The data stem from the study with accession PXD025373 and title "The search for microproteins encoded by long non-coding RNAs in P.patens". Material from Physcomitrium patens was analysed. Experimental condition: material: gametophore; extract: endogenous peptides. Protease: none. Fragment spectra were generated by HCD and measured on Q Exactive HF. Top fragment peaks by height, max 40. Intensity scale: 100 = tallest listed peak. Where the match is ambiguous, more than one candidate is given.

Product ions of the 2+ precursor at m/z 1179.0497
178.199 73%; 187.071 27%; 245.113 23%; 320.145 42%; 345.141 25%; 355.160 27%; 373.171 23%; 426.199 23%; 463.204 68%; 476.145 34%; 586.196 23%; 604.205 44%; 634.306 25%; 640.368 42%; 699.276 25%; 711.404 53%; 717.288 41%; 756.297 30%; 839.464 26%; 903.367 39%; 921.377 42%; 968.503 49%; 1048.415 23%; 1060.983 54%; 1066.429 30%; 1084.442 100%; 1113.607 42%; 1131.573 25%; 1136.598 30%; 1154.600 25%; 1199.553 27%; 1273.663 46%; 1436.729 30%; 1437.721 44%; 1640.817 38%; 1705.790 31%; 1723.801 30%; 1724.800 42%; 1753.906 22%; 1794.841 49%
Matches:
  MGGDDGALGFYPKDISVAAGESVT (prob. 90%)
Elemental formula: C102H157N25O37S
Precursor mass error: -1.9 ppm
Cleavages seen: 7 of 23
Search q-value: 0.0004
Protein match: Plastocyanin, chloroplastic (PETE, Q9SXW9)
Organism: Physcomitrium patens
Stretches of unproven order: M1-D5, G6-A7, G9-F10, P12-V17, A19-T24
Ions assigned:
178.199 73% <?>; 187.071 27% <internal-GE>; 245.113 23% <?>; 320.145 42% <?>; 345.141 25% <internal-AGES>; 355.160 27% <?>; 373.171 23% <internal-GESV>; 426.199 23% <?>; 463.204 68% <?>; 476.145 34% <b5>; 586.196 23% <b7-H2O>; 604.205 44% <b7>; 634.306 25% <y7>; 640.368 42% <internal-PKDISV>; 699.276 25% <b8-H2O>; 711.404 53% <?>; 717.288 41% <b8>; 756.297 30% <b9-H2O>; 839.464 26% <?>; 903.367 39% <b10-H2O>; 921.377 42% <b10>; 968.503 49% <?>; 1048.415 23% <?>; 1060.983 54% <b22-H2O++>; 1066.429 30% <b11-H2O>; 1084.442 100% <b11>; 1113.607 42% <?>; 1131.573 25% <?>; 1136.598 30% <?>; 1154.600 25% <?>; 1199.553 27% <?>; 1273.663 46% <y13>; 1436.729 30% <y14>; 1437.721 44% <y14 isotope>; 1640.817 38% <y16>; 1705.790 31% <b17-H2O>; 1723.801 30% <b17>; 1724.800 42% <b17 isotope>; 1753.906 22% <y17>; 1794.841 49% <b18>